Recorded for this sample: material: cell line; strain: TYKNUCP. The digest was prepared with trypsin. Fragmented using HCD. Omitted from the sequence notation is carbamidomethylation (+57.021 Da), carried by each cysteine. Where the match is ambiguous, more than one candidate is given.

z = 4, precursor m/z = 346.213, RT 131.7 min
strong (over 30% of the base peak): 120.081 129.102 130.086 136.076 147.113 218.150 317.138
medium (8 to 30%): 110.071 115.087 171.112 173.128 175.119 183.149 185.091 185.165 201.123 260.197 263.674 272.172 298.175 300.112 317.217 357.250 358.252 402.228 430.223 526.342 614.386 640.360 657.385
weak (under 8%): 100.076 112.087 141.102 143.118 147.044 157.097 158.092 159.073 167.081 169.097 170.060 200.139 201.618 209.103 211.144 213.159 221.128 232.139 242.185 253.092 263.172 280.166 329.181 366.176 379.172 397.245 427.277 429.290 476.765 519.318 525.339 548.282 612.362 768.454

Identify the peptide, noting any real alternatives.
CRLPLKPSLVAK, probability 0.99

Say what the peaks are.
| m/z | ion |
|---|---|
| 129.102 | y1-H2O |
| 147.113 | y1 |
| 317.138 | b2 |
| 218.150 | y2 |
| 130.086 | y1-NH3 |
| 300.112 | b2-NH3 |
| 430.223 | b3 |
| 614.386 | y6 |
| 317.217 | y3 |
| 640.360 | b5 |
| 201.123 | y2-NH3 |
| 402.228 | a3 |
| 298.175 | internal PSL |
| 768.454 | b6 |
| 159.073 | b2(2+) |
| 200.139 | y2-H2O |
| 280.166 | internal PSL-H2O |
| 612.362 | a5 |
| 112.087 | Imm-R-NH3 |
| 397.245 | internal PSLV |

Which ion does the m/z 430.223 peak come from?
m/z 430.223 corresponds to b3, i.e. the first 3 residues (CRL), charge 1+.

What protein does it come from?
Phosphatidylinositol 4-phosphate 3-kinase C2 domain-containing subunit alpha (PIK3C2A, O00443), residues 1091 to 1102.

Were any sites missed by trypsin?
Count: 1. Location: after R2.